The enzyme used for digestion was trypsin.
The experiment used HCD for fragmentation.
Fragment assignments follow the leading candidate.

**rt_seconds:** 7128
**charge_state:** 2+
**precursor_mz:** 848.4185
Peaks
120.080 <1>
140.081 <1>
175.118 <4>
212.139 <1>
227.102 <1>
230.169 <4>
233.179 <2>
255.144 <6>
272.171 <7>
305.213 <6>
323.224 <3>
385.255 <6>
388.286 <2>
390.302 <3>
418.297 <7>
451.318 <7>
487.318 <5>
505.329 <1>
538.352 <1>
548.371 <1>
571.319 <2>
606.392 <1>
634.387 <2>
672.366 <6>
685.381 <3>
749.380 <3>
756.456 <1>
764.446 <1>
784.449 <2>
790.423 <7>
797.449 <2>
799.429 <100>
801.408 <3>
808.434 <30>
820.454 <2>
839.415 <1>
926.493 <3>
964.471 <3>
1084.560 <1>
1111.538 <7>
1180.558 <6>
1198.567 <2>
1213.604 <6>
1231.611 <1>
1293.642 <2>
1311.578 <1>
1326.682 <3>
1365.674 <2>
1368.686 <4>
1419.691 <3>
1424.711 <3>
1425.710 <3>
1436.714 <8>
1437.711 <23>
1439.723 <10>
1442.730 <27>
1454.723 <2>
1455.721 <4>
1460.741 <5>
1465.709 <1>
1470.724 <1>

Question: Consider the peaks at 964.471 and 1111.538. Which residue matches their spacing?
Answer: A gap of 147.067 fits phenylalanine (F), residue mass 147.068.

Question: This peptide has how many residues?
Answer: Its length is 11 residues.

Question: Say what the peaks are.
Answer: imm F 120.080, y1 175.118, y2-NH3 255.144, y2 272.171, tag ion 305.213, y3 385.255, a1 390.302, b1 418.297, b2-H3PO4 487.318, y5 571.319, b3-H3PO4 634.387, y6 672.366, b4-H3PO4 797.449, parent-H3PO4(2+) 799.429, y7 801.408, parent-H2O(2+) 839.415, b5-H3PO4 926.493, y8 964.471, b7-H3PO4 1084.560, y9 1111.538, y10-H3PO4 1180.558, b8-H3PO4 1213.604, b8 1311.578, b9-H3PO4 1326.682

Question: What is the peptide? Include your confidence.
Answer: (tmtpro)-LS(ph)FYETGEIPR
Estimated confidence: high
Other possibilities: -

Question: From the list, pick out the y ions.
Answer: y1, y2, y3, y5, y6, y7, y8 and y9.

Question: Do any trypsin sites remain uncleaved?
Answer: No missed cleavages.

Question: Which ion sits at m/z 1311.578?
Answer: Peak m/z 1311.578 -> b8: the first 8 residues (LSFYETGE), charge 1+.

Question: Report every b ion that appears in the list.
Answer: b1 and b8.